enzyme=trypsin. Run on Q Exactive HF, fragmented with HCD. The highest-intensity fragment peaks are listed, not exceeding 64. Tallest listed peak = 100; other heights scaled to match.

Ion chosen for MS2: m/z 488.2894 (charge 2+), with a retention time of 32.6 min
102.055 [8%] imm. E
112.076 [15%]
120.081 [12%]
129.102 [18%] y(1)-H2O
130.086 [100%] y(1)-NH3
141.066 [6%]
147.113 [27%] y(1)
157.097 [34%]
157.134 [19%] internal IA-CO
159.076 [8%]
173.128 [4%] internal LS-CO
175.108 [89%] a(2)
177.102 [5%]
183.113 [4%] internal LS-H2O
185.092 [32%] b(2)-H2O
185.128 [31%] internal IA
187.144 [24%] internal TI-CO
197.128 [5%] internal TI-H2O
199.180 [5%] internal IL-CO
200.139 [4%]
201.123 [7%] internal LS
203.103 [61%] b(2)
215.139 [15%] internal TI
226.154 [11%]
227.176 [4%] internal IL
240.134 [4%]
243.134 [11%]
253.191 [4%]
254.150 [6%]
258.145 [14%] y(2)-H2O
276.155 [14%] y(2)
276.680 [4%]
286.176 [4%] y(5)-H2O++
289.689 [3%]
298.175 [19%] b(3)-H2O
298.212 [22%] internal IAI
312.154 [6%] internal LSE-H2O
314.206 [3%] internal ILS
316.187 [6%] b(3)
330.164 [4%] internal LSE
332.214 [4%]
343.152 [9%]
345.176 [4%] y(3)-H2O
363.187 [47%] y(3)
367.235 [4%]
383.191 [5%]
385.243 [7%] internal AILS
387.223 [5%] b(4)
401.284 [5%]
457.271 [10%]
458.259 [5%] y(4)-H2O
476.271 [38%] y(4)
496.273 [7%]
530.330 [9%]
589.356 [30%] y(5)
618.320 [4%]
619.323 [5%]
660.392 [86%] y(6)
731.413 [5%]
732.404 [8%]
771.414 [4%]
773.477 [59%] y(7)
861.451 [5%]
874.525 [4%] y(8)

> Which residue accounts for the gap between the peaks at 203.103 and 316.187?
The gap equals 113.084 and corresponds to leucine or isoleucine (L/I), which has a residue mass of 113.084.

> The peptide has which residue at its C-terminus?
K, lysine.

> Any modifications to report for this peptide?
No reportable modification.

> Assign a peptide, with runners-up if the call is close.
TTIAILSEK, 0.99